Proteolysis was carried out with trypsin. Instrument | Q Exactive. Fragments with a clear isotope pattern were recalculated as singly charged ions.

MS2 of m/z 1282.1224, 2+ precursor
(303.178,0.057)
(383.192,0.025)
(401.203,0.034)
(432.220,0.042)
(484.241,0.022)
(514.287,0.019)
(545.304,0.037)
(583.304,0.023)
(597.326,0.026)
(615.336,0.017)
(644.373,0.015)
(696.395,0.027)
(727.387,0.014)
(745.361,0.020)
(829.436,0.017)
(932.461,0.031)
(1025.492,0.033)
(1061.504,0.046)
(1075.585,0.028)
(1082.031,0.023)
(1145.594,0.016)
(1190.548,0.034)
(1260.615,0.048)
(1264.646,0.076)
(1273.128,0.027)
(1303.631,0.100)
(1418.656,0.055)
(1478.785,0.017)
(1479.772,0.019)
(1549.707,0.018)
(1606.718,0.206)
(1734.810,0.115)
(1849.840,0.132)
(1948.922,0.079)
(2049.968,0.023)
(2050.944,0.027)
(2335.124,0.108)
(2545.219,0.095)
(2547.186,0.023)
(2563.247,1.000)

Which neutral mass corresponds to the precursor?
It comes to 2562.230 Da, via (m/z − 1.00728) × 2.

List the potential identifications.
LDTALTVDKGMDLEEC[Carbamidomethyl]QVIEQR (confident, 99%)

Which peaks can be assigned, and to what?
y2 (303.178) | y3 (432.220) | y4 (545.304) | y5 (644.373) | y7 (932.461) | y8 (1061.504) | y9 (1190.548) | y10 (1303.631) | y11 (1418.656) | y12 (1549.707) | y13 (1606.718) | y14 (1734.810) | y15 (1849.840) | y16 (1948.922) | y17 (2049.968) | y17^2 (1025.492) | y18^2 (1082.031) | y20 (2335.124) | b4 (401.203) | b5 (514.287) | b6 (615.336) | b8 (829.436) | b11 (1145.594) | b12 (1260.615) | b4-H2O (383.192) | b6-H2O (597.326) | b7-H2O (696.395) | parent-H2O^2 (1273.128) | parent (2563.247)

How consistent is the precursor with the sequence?
m/z (calc) = 1282.1226; error = -0.1 ppm.

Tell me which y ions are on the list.
y2, y3, y4, y5, y7, y8, y9, y10, y11, y12, y13, y14, y15, y16, y17, y18 and y20.

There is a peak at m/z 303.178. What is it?
The identity of the m/z 303.178 peak is y2: the last 2 residues (QR), charge 1+.